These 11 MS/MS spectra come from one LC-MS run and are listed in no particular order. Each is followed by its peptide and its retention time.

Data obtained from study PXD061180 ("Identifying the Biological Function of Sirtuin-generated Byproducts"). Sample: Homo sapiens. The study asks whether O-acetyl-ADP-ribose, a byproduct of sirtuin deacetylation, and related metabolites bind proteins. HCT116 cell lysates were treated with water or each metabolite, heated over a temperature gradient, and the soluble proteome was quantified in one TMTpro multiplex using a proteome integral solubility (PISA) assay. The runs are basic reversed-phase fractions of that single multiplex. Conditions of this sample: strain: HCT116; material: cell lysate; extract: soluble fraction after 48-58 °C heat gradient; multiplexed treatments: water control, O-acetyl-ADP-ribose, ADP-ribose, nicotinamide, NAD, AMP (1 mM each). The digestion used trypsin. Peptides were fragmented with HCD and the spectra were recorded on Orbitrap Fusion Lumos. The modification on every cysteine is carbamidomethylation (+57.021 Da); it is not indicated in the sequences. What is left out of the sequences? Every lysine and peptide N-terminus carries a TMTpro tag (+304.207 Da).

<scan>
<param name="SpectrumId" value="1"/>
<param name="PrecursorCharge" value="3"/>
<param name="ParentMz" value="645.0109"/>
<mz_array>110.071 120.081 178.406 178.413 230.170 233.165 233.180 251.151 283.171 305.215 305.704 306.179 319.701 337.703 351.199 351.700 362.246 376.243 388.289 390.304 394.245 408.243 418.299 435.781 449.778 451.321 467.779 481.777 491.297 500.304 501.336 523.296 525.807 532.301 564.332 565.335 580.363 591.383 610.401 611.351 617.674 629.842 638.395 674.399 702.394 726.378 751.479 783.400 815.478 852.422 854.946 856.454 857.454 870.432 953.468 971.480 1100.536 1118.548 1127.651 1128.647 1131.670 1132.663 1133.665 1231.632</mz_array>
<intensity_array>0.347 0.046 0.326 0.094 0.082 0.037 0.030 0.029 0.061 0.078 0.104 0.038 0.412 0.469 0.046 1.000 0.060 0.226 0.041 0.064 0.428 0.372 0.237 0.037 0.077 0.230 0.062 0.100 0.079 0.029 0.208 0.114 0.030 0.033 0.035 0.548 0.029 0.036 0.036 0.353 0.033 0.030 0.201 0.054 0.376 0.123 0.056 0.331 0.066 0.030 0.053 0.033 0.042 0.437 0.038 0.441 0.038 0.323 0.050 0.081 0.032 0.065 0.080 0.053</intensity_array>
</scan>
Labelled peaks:
110.071  immonium H
120.081  immonium F
251.151  int. HL
305.215  whole tag
306.179  y2²⁺
351.700  b3²⁺
390.304  a1
408.243  b4²⁺
418.299  b1
451.321  y1
481.777  b5²⁺
501.336  b2-CH4SO
523.296  b6-H2O²⁺
532.301  b6²⁺
565.335  b2
611.351  y2
638.395  b3-CH4SO
674.399  a3
702.394  b3
726.378  y3
751.479  b4-CH4SO
783.400  y4
815.478  b4
852.422  y5-H2O
870.432  y5
953.468  y6-H2O
971.480  y6
1100.536  y7-H2O
1118.548  y7
1231.632  y8
Candidate: LM[Oxidation]HLFTSGDCK
Confidence: almost certain
Recorded at 36.6 min

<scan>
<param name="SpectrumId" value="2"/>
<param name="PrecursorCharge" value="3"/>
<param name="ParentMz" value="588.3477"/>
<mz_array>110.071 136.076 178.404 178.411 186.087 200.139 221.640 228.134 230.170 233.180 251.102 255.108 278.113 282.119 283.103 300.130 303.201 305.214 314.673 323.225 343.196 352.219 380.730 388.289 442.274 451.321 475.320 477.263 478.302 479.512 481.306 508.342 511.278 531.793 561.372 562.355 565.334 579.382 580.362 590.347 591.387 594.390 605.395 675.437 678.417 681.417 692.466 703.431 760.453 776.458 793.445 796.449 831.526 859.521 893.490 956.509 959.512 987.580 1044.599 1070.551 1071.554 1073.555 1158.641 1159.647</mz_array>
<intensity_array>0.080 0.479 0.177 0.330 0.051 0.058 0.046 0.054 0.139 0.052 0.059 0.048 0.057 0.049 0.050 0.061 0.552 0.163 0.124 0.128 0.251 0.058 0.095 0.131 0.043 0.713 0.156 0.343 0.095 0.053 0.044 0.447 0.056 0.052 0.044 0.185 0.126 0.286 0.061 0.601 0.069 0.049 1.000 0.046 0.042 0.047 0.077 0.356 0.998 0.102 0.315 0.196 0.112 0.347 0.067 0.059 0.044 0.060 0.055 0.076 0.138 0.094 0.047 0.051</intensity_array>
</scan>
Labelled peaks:
186.087  int. QG
200.139  int. VQ-CO
228.134  int. VQ
300.130  int. QGN
303.201  y3²⁺
305.214  whole tag
451.321  y1
477.263  b2
508.342  y2
562.355  a3
590.347  b3
605.395  y3
675.437  a4
703.431  b4
760.453  b5
776.458  y5
831.526  a6
859.521  b6
987.580  b7
1044.599  b8
1158.641  b9
1159.647  b9 iso1
Candidate: GDIIGVQGNPGK
Confidence: almost certain
Recorded at 29.6 min

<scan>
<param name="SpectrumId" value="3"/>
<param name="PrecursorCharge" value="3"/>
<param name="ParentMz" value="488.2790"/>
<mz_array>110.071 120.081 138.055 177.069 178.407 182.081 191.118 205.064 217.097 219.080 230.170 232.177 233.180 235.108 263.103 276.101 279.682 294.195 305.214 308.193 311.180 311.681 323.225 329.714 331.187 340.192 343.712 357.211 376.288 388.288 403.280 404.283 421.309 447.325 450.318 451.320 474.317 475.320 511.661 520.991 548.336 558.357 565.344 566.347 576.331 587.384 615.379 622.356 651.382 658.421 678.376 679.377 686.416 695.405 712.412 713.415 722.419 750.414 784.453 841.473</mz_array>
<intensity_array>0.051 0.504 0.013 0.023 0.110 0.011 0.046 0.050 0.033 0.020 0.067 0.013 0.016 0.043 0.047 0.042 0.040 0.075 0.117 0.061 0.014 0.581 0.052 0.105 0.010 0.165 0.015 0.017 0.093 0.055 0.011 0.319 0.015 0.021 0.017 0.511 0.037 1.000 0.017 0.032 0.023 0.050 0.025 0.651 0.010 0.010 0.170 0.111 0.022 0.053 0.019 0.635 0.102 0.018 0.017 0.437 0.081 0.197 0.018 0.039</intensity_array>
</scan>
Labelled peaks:
120.081  immonium F
177.069  int. M[Oxidation]G-CO
205.064  int. M[Oxidation]G
219.080  int. AM[Oxidation]
235.108  int. FD-CO
263.103  int. FD
276.101  int. AM[Oxidation]G
305.214  whole tag
357.211  y3²⁺
376.288  a1
404.283  b1
447.325  a2
451.320  y1
475.320  b2
548.336  y2-H2O
558.357  b3-CH4SO
566.347  y2
615.379  b4-CH4SO
622.356  b3
651.382  a4
679.377  b4
686.416  b5-CH4SO
695.405  y3-H2O
713.415  y3
722.419  a5
750.414  b5
784.453  y4
841.473  y5
Candidate: VAM[Oxidation]GAFDK
Confidence: almost certain
Recorded at 21.6 min

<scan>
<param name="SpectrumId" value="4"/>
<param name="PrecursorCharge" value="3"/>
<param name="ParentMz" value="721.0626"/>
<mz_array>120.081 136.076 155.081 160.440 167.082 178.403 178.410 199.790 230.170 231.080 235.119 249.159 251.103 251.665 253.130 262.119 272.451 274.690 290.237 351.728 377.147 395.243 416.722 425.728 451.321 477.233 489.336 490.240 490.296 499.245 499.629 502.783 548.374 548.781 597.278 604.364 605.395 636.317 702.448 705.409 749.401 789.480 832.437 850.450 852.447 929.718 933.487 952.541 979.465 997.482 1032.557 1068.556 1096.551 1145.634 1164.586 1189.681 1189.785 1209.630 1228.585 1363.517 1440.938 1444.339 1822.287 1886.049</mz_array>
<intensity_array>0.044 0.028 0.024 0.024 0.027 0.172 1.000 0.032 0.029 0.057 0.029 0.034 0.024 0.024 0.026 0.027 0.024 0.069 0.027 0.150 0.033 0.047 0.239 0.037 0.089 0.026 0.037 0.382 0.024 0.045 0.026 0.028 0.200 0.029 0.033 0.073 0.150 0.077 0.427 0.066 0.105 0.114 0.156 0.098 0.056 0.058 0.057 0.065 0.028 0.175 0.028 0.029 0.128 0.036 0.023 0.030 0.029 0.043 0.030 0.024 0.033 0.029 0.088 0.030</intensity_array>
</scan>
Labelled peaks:
136.076  immonium Y
274.690  y2²⁺
351.728  y4²⁺
395.243  y5²⁺
451.321  y1
548.374  y2
605.395  y3
636.317  b3
702.448  y4
749.401  b4
789.480  y5
832.437  b5-H2O
850.450  b5
933.487  b6-CH4SO
952.541  y6
979.465  b6-H2O
997.482  b6
1032.557  b7-CH4SO
1068.556  a7
1096.551  b7
1145.634  b8-CH4SO
1209.630  b8
Candidate: TDDLTM[Oxidation]VLYSPGPK
Confidence: almost certain
Recorded at 63.5 min

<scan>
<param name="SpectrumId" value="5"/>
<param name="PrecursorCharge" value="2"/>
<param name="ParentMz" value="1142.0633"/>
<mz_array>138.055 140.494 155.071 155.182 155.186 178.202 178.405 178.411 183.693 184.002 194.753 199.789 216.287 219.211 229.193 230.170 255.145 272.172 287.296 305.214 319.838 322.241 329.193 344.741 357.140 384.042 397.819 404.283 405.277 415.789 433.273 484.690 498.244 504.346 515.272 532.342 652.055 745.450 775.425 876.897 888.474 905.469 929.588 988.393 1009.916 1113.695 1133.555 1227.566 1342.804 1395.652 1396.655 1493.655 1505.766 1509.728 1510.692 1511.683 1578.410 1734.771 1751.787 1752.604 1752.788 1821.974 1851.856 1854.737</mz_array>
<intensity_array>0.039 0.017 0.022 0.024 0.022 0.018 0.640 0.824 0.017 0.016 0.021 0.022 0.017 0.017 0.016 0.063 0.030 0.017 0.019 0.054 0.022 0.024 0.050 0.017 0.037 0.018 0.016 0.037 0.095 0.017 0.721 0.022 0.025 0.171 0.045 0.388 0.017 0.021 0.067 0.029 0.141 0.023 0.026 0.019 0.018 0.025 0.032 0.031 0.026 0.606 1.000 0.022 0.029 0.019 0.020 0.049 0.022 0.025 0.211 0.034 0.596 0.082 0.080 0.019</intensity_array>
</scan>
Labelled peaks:
255.145  y2-NH3
272.172  y2
305.214  whole tag
329.193  y3
357.140  int. PGSD
405.277  a1
433.273  b1
498.244  y4-NH3
504.346  a2
515.272  y4
532.342  b2
775.425  y6
888.474  b6
1133.555  prec-NH3²⁺
1227.566  y9
1395.652  y11
1396.655  y11 iso1
1493.655  y12-NH3
1510.692  y12
1734.771  y15-NH3
1751.787  y15
Candidate: QVPGSDPACYEFLWGPR
Confidence: almost certain
Recorded at 75.2 min

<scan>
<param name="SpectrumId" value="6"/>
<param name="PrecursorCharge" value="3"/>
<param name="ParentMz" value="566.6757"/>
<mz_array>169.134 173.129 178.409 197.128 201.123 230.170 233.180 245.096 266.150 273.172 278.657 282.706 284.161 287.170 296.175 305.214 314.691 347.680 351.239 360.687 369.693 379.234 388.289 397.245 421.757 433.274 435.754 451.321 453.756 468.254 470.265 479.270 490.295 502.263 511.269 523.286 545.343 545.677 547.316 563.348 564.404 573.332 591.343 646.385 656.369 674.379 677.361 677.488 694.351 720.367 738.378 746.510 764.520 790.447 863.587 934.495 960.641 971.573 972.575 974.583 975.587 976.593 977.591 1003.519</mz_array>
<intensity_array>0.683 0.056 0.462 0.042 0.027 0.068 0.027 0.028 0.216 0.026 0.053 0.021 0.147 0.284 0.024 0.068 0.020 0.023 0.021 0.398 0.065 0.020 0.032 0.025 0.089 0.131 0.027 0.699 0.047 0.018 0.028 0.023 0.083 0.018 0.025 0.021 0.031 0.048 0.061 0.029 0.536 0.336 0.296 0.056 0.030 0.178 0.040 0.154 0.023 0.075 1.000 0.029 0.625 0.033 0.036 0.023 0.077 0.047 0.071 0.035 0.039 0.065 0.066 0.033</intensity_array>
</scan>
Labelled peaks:
169.134  int. PV-CO
173.129  int. SL-CO
197.128  int. PV
201.123  int. SL
245.096  int. M[Oxidation]P
266.150  int. PVS-H2O
282.706  y2²⁺
284.161  int. PVS
305.214  whole tag
397.245  int. PVSL
433.274  b1
451.321  y1
490.295  b2
545.343  prec-CH4SO³⁺
545.677  prec-CH4SO³⁺ iso1
563.348  a3
564.404  y2
573.332  b3-H2O
591.343  b3
674.379  b4-CH4SO
677.488  y3
720.367  b4-H2O
738.378  b4
746.510  y4-H2O
764.520  y4
863.587  y5
934.495  b6
960.641  y6
1003.519  b7-H2O
Candidate: QGTM[Oxidation]PVSLLK
Confidence: almost certain
Recorded at 43.4 min

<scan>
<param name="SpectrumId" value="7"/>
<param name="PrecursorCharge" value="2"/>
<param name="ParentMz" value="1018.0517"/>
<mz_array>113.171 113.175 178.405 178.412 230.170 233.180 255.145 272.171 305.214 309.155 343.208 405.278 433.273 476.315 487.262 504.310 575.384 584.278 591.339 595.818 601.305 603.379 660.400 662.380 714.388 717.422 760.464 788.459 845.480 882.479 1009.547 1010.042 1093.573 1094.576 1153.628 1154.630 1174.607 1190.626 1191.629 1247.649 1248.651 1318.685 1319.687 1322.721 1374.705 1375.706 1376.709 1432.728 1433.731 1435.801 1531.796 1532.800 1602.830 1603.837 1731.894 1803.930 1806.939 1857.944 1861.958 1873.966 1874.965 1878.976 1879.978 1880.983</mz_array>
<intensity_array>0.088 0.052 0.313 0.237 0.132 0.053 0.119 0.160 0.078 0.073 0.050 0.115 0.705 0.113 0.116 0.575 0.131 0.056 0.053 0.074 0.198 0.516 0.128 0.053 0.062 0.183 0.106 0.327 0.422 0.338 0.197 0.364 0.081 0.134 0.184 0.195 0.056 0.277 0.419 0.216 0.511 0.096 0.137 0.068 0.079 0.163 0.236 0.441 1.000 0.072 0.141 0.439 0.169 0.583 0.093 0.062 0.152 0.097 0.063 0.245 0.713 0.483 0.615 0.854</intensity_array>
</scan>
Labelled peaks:
255.145  y2-NH3
272.171  y2
305.214  whole tag
309.155  int. PPN
343.208  y3
405.278  a1
433.273  b1
476.315  a2
487.262  y5
504.310  b2
575.384  a3
584.278  y6-NH3
595.818  y12²⁺
601.305  y6
603.379  b3
660.400  b4
714.388  y7
717.422  b5
760.464  a6
788.459  b6
845.480  b7
882.479  y9
1009.547  prec-NH3²⁺
1010.042  prec-NH3²⁺ iso1
1093.573  y11
1153.628  b10
1154.630  b10 iso1
1190.626  y12
1247.649  y13
1318.685  y14
1319.687  y14 iso1
1375.706  y15
1376.709  y15 iso1
1432.728  y16
1531.796  y17
1602.830  y18
Candidate: QAVGGAGPPNPAINGSAPR
Confidence: almost certain
Recorded at 15.7 min

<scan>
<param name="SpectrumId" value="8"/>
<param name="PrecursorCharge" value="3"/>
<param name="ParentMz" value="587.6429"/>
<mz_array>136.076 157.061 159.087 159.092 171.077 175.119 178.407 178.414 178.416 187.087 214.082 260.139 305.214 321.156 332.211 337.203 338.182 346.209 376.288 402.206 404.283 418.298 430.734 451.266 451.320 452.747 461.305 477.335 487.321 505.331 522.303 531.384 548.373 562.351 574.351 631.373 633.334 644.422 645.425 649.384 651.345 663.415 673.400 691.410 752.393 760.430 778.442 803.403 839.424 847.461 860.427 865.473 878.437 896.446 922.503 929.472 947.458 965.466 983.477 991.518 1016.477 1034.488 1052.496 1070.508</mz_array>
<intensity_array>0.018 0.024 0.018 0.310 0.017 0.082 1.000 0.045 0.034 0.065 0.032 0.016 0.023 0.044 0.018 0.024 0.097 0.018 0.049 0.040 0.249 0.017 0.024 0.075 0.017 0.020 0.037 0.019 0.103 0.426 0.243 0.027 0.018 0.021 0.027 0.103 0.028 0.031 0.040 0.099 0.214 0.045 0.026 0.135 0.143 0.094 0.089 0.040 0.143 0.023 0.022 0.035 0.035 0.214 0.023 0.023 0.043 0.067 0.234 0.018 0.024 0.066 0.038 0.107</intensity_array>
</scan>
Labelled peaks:
136.076  immonium Y
159.092  immonium W
175.119  y1
305.214  whole tag
321.156  y2-NH3
338.182  y2
376.288  a1
404.283  b1
451.266  y3
477.335  a2
487.321  b2-H2O
505.331  b2
522.303  y4
633.334  y5-H2O
651.345  y5
663.415  a3
673.400  b3-H2O
691.410  b3
752.393  y6
760.430  b4-H2O
778.442  b4
839.424  y7
847.461  b5-H2O
865.473  b5
878.437  y8-H2O
896.446  y8
922.503  b6
965.466  y9-H2O
983.477  y9
991.518  b7-H2O
1052.496  y10-H2O
1070.508  y10
Candidate: VTWSSGSTEAIYR
Confidence: almost certain
Recorded at 33.4 min

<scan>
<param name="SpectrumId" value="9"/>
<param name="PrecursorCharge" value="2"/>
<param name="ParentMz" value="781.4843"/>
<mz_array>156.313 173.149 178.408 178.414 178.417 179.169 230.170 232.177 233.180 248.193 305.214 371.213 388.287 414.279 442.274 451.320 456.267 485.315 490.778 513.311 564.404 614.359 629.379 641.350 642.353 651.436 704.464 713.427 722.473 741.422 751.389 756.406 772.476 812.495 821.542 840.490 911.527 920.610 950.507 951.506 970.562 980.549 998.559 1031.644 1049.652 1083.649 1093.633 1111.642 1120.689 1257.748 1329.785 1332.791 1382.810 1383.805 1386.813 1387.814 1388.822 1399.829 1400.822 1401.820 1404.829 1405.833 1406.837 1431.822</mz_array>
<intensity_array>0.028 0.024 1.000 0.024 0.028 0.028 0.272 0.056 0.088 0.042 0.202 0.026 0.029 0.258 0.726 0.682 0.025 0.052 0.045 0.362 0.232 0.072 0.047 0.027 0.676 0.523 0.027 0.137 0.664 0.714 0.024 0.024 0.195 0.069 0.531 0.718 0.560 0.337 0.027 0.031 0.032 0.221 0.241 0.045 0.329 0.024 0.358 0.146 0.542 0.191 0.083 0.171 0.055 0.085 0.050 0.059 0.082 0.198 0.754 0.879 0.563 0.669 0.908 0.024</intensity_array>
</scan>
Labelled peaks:
305.214  whole tag
371.213  b4²⁺
414.279  a1
442.274  b1
451.320  y1
456.267  b6²⁺
485.315  a2
490.778  b7-H2O²⁺
513.311  b2
564.404  y2
614.359  a3
642.353  b3
651.436  y3
704.464  y4-H2O
713.427  a4
722.473  y4
741.422  b4
772.476  prec-H2O²⁺
812.495  a5
821.542  y5
840.490  b5
911.527  b6
920.610  y6
970.562  a7
980.549  b7-H2O
998.559  b7
1031.644  y7-H2O
1049.652  y7
1083.649  a8
1093.633  b8-H2O
1111.642  b8
1120.689  y8
Candidate: HAEVVASIK
Confidence: almost certain
Recorded at 16.8 min

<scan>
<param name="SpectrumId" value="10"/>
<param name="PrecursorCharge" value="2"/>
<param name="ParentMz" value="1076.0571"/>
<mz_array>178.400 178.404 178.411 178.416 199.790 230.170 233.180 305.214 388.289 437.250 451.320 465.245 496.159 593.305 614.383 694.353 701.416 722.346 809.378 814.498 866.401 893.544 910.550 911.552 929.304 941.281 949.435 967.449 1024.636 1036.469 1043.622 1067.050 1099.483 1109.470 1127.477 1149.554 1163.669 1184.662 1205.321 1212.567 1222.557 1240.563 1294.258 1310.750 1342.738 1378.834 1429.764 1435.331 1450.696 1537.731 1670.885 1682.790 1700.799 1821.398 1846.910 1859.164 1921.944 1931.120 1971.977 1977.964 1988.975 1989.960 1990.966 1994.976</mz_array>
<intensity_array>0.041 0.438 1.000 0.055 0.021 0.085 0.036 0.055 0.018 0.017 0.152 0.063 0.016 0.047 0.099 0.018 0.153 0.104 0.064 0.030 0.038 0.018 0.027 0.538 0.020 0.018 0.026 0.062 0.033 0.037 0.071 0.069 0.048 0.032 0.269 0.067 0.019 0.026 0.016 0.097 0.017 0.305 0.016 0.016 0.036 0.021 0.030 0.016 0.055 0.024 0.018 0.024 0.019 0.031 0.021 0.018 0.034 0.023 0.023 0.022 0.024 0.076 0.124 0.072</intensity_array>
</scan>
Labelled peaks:
305.214  whole tag
437.250  a1
451.320  y1
465.245  b1
593.305  b2
614.383  y2
694.353  a3
701.416  y3
722.346  b3
809.378  b4
814.498  y4
866.401  b5
893.544  y5-H2O
911.552  y5
949.435  b6-H2O
967.449  b6
1024.636  y6
1067.050  prec-H2O²⁺
1099.483  a7
1109.470  b7-H2O
1127.477  b7
1184.662  y7
1212.567  a8
1222.557  b8-H2O
1240.563  b8
1342.738  y9
1429.764  y10
1450.696  b10
1537.731  b11
1682.790  b12-H2O
1700.799  b12
Candidate: CQESGTCIPLSYK
Confidence: almost certain
Recorded at 38.0 min

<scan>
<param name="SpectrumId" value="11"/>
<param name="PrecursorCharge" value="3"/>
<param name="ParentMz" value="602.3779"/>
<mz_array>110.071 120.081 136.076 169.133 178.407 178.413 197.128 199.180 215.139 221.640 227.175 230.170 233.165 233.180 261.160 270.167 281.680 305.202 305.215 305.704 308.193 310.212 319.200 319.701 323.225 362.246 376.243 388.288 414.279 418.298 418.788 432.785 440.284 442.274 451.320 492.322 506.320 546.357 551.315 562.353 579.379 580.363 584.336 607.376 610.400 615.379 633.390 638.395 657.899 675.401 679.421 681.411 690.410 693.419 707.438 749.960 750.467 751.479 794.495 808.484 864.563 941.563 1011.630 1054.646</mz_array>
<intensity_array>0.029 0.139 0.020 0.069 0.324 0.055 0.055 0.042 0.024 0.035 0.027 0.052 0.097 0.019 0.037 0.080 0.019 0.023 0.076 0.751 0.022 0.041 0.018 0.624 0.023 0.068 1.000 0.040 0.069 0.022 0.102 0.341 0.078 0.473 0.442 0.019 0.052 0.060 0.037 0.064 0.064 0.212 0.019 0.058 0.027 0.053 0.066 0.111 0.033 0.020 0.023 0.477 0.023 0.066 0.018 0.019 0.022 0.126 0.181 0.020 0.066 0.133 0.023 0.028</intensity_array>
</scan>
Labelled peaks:
110.071  immonium H
120.081  immonium F
169.133  int. PV-CO
197.128  int. PV
199.180  int. LI-CO
215.139  int. IT
221.640  b1²⁺
227.175  int. LI
261.160  b2-H2O²⁺
270.167  b2²⁺
281.680  y2-H2O²⁺
305.215  whole tag
310.212  int. PVL
319.701  b3²⁺
376.243  b4²⁺
414.279  a1
432.785  b5²⁺
442.274  b1
451.320  y1
506.320  b6²⁺
562.353  y2-H2O
580.363  y2
610.400  a3
638.395  b3
681.411  y3
751.479  b4
794.495  y4
864.563  b5
941.563  y5
1011.630  b6
1054.646  y6
Candidate: HPVLIFITEK
Confidence: almost certain
Recorded at 70.1 min